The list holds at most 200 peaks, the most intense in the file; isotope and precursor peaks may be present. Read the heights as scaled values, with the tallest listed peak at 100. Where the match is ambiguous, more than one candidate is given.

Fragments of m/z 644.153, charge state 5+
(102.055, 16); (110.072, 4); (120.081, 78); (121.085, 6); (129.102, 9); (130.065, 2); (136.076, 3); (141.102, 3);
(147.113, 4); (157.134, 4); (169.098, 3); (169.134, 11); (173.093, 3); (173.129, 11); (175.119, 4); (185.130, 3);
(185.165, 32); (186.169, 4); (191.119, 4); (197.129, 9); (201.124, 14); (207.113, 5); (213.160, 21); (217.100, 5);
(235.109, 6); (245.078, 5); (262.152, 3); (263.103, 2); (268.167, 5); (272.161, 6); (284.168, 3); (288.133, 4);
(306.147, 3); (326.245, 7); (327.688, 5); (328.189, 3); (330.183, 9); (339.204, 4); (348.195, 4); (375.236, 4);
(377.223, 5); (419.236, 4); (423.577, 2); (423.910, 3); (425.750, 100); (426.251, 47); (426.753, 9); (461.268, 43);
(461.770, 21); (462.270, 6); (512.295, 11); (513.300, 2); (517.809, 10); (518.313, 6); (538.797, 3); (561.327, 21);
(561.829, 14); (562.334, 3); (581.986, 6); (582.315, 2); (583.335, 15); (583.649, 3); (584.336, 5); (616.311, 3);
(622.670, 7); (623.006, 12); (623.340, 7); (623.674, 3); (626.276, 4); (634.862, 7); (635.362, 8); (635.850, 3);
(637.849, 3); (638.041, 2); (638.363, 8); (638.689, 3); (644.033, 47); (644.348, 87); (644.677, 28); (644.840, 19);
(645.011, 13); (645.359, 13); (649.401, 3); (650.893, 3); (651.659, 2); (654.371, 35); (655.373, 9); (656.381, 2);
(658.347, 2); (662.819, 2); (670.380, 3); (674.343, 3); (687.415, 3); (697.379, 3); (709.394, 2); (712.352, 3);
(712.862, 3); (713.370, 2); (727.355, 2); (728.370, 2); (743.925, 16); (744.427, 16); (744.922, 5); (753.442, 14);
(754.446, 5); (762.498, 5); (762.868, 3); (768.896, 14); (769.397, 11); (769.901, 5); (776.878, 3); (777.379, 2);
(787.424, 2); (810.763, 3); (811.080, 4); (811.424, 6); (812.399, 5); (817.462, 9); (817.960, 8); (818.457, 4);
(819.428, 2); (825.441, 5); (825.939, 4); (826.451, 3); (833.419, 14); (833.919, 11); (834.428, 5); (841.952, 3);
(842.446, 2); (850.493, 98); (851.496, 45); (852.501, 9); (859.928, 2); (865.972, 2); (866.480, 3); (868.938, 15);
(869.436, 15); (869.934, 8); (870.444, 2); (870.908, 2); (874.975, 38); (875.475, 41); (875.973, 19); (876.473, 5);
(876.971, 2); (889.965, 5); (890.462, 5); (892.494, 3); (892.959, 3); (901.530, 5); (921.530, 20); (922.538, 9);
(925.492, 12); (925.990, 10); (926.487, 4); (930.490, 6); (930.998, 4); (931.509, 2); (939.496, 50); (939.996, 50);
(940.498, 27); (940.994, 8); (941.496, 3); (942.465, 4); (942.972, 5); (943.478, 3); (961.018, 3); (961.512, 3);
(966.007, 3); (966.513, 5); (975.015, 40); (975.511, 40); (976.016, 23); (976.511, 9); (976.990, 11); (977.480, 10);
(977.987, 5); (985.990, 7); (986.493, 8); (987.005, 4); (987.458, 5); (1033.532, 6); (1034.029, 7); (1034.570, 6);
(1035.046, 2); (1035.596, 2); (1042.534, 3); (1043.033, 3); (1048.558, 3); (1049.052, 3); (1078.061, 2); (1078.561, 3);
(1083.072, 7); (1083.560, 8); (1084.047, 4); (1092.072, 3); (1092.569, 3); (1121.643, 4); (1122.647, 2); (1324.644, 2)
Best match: VLIVSHLGRPVEGEFDEAFSLAPVAAHLSR - 99%
Calculated monoisotopic mass: 3215.7091 Da
Share of listed intensity explained: 67%
Bonds covered: 20 of 29
Taxon: Nitratidesulfovibrio vulgaris
Measured neutral mass: 3215.729 Da
Stretches of unproven order: V1-L2, V4-H6, L7-E12, G13-E14
Matched peaks:
ion	m/z
imm E	102.06
imm H	110.07
imm F	120.08
imm F iso1	121.09
int. AP-CO	141.10
int. LA-CO	157.13
int. AP	169.10
int. PV-CO	169.13
int. SL-CO	173.13
y1	175.12
int. LA	185.13
a2	185.17
a2 iso1	186.17
int. PV	197.13
int. SL	201.12
int. FS-CO	207.11
b2	213.16
int. FS-H2O	217.10
int. FS	235.11
int. DE	245.08
y2	262.15
int. FD	263.10
int. APV	268.17
int. SLA	272.16
y8 3+	284.17
int. AFS-H2O	288.13
int. AFS	306.15
b3	326.25
y6 2+	327.69
y6 2+ iso1	328.19
int. FSL-H2O	330.18
int. APVA	339.20
int. FSL	348.20
y3	375.24
y7 2+	377.22
y12 3+	423.58
y12 3+ iso1	423.91
y8 2+	425.75
y8 2+ iso1	426.25
y8 2+ iso2	426.75
y9 2+	461.27
y9 2+ iso1	461.77
y9 2+ iso2	462.27
y4	512.30
y4 iso1	513.30
y10 2+	517.81
y10 2+ iso1	518.31
y11 2+	561.33
y11 2+ iso1	561.83
y11 2+ iso2	562.33
y5	583.34
b16 3+	583.65
y5 iso1	584.34
y12 2+	634.86
y12 2+ iso1	635.36
b6	649.40
b12 2+	650.89
y6	654.37
y6 iso1	655.37
y6 iso2	656.38
y13 2+	670.38
b14 2+	743.93
b14 2+ iso1	744.43
y7	753.44
y7 iso1	754.45
b15 2+	817.46
b15 2+ iso1	817.96
b15 2+ iso2	818.46
y8	850.49
y8 iso1	851.50
y8 iso2	852.50
b16-H2O 2+	865.97
b16-H2O 2+ iso1	866.48
b16 2+	874.98
b16 2+ iso1	875.48
b16 2+ iso2	875.97
b16 2+ iso3	876.47
y9	921.53
y9 iso1	922.54
b17-H2O 2+	930.49
b17-H2O 2+ iso1	931.00
b17-H2O 2+ iso2	931.51
b17 2+	939.50
b17 2+ iso1	940.00
b17 2+ iso2	940.50
b17 2+ iso3	940.99
b18-H2O 2+	966.01
b18-H2O 2+ iso1	966.51
b18 2+	975.02
b18 2+ iso1	975.51
b18 2+ iso2	976.02
b18 2+ iso3	976.51
b19 2+	1048.56
b19 2+ iso1	1049.05
b20-NH3 2+	1083.56
b20 2+	1092.07
b20 2+ iso1	1092.57
y11	1121.64
y11 iso1	1122.65

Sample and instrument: The study's record names Nitratidesulfovibrio vulgaris str. Hildenborough and Methanococcus maripaludis S2. Sample details: material: whole cells; medium: CCMA medium, anaerobic, 37 °C; time: stationary phase. Enzyme: trypsin. Run on Orbitrap Exploris 480, fragmented with HCD.